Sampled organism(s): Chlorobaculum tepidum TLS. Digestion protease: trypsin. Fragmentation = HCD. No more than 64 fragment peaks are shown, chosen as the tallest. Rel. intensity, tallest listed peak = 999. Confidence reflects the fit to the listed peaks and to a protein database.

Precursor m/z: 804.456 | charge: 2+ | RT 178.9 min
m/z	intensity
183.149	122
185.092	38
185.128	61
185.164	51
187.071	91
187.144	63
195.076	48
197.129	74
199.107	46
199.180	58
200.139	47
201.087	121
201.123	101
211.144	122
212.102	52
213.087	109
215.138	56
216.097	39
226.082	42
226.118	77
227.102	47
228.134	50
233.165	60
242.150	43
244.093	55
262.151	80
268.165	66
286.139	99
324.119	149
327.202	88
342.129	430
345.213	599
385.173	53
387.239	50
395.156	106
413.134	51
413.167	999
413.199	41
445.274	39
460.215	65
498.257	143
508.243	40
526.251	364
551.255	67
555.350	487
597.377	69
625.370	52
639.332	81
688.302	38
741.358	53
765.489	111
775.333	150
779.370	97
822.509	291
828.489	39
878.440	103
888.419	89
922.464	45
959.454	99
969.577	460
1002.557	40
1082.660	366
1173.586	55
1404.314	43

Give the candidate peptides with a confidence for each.
[-17.0265]-QTEAIIFGPIPLPTK
Confidence: very high
Also possible: nothing close

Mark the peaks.
345.213 (y3); 555.350 (y5); 765.489 (y7); 822.509 (y8); 969.577 (y9); 1082.660 (y10); 213.087 (b2); 342.129 (b3); 413.167 (b4); 526.251 (b5); 639.332 (b6); 327.202 (y3-H2O); 195.076 (b2-H2O); 324.119 (b3-H2O); 395.156 (b4-H2O); 508.243 (b5-H2O); 922.464 (b9-H2O); 185.092 (a2); 385.173 (a4); 498.257 (a5); 183.149 (internal-PI-CO); 185.128 (internal-AI); 199.107 (internal-PT); 201.087 (internal-EA); 211.144 (internal-PI); 268.165 (internal-GPI)

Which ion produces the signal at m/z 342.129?
m/z 342.129, ion b3, the first 3 residues (QTE), charge 1+.

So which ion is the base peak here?
m/z 413.167, ion b4, the first 4 residues (QTEA), charge 1+.

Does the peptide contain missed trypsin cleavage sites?
Zero.

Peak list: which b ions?
b2, b3, b4, b5 and b6.